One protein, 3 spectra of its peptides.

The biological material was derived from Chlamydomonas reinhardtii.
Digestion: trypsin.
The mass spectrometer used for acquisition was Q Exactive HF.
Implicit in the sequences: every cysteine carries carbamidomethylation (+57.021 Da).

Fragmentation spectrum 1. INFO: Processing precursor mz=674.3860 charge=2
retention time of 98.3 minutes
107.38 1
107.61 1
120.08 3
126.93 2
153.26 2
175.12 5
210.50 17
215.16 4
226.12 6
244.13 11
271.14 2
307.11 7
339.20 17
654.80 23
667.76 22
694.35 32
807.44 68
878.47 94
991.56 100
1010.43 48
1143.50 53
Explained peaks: F immonium = 120.08, y1 = 175.12, b3-H2O = 226.12, b3 = 244.13, b4-H2O = 339.20, y6 = 694.35, y7 = 807.44, y8 = 878.47, y9 = 991.56
Possible peptides: {"AATLLALSDLFGR": "99%"}

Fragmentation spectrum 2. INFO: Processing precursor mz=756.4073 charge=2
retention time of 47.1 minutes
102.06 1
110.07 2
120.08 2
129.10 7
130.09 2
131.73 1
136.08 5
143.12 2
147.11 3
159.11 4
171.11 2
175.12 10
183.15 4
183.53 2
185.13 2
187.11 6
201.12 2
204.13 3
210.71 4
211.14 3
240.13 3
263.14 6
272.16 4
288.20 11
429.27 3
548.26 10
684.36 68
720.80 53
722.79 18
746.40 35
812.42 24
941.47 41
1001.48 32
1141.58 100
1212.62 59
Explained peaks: E immonium = 102.06, a2 = 159.11, y1 = 175.12, internal IA = 185.13, b2 = 187.11, internal SL = 201.12, internal PL = 211.14, y6 = 684.36, y7 = 812.42, y8 = 941.47, y10 = 1141.58, y11 = 1212.62
Possible peptides: {"SVIASLEQPLSPDR": "99%"}

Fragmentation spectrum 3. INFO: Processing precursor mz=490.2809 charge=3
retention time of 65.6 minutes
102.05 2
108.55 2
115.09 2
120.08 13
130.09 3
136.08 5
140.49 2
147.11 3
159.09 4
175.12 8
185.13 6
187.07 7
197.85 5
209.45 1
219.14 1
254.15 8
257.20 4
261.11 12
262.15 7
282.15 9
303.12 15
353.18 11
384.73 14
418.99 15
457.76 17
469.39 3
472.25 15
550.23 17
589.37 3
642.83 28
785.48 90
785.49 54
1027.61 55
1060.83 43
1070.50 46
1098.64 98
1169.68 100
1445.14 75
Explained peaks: a1 = 102.05, F immonium = 120.08, y1 = 175.12, internal LA = 185.13, b2 = 187.07, b3-H2O = 282.15, b4-H2O = 353.18, y6-NH3 2+ = 384.73, y7 2+ = 457.76, y6 = 785.48, y8 = 1027.61, y9 = 1098.64, y10 = 1169.68
Possible peptides: {"EGLAALEPFLRPR": "99%"}

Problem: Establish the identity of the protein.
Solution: Uncharacterized protein (CHLRE_01g057061v5, A0A2K3E8F3).

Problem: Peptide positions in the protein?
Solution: SVIASLEQPLSPDR (16-29), AATLLALSDLFGR (136-148), EGLAALEPFLRPR (713-725).

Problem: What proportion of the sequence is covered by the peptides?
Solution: 40 of 999 amino acid residues (4%).